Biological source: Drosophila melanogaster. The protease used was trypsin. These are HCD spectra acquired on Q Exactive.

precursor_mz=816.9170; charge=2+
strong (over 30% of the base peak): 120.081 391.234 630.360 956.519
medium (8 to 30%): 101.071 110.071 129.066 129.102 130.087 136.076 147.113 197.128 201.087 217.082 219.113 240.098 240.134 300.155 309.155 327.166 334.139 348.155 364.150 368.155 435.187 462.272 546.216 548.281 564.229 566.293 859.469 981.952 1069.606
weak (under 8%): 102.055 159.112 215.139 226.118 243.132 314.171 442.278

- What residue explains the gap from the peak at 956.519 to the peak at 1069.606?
  gap=113.087; residue=leucine or isoleucine (L/I); residue mass=113.084

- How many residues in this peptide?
  16 residues.

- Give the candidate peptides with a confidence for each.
  TDFAELPGATPAAPFK (prob. 99%)

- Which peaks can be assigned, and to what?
  147.113: y1+, 391.234: y3+, 462.272: y4+, 630.360: y6+, 859.469: y9+, 956.519: y10+, 1069.606: y11+, 217.082: b2+, 364.150: b3+, 435.187: b4+, 564.229: b5+, 129.102: y1-H2O+, 130.087: y1-NH3+, 546.216: b5-H2O+, 101.071: internal GA-CO, 129.066: internal GA, 201.087: internal AE, 215.139: internal EL-CO, 219.113: internal FA, 226.118: internal PGA, 240.134: internal PAA, 243.132: internal EL, 314.171: internal AEL, 327.166: internal PGAT, 334.139: internal DFA, 348.155: internal FAE, 102.055: immonium E, 120.081: immonium F

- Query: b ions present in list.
  b2, b3, b4 and b5.

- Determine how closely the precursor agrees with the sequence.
  Computed m/z 816.9170, giving 0.0 ppm error.